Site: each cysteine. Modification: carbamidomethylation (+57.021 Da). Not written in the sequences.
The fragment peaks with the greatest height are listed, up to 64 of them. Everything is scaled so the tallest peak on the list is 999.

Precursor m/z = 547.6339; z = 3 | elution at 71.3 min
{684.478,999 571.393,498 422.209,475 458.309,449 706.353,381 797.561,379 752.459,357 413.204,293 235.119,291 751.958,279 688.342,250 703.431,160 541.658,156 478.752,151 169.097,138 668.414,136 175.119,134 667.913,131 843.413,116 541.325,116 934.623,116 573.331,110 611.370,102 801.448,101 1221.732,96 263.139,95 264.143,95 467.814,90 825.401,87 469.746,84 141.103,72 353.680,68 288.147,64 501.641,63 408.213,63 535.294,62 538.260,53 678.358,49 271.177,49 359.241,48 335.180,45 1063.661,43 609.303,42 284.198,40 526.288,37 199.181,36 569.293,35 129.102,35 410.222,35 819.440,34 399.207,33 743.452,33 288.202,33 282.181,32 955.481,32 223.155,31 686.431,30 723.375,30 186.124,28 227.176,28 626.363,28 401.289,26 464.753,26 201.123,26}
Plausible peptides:
- GKPLDETVDLDVLAR	high, 85%
- something else	very low, 15%
Mods: none | Calculated monoisotopic mass: 1639.8781 Da | Intensity explained: 15% | Backbone bonds with an ion: 7 of 14 | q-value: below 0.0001 | Order not shown by the fragments: G1-K2, P3-V8, L13-A14
Annotated peaks: 169.097 [b(2)-NH3], 175.119 [y(1)], 186.124 [b(2)], 359.241 [y(3)], 458.309 [y(4)], 573.331 [y(5)], 668.414 [y(6)-H2O], 723.375 [b(7)-H2O], 801.448 [y(7)], 955.481 [b(9)]
Probably co-isolated: HPAIGTEHILLGILR, charge 3, m/z 547.33; its peaks: 235.119 [b(2)], 288.202 [y(2)], 401.289 [y(3)], 571.393 [y(5)], 684.478 [y(6)], 706.353 [b(7)], 797.561 [y(7)], 843.413 [b(8)], 934.623 [y(8)], 1063.661 [y(9)], 1221.732 [y(11)]

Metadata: The specimen is from Moorella thermoacetica ATCC 39073. Proteins were proteolysed with trypsin. Acquisition details: instrument Orbitrap Fusion Lumos, fragmentation HCD.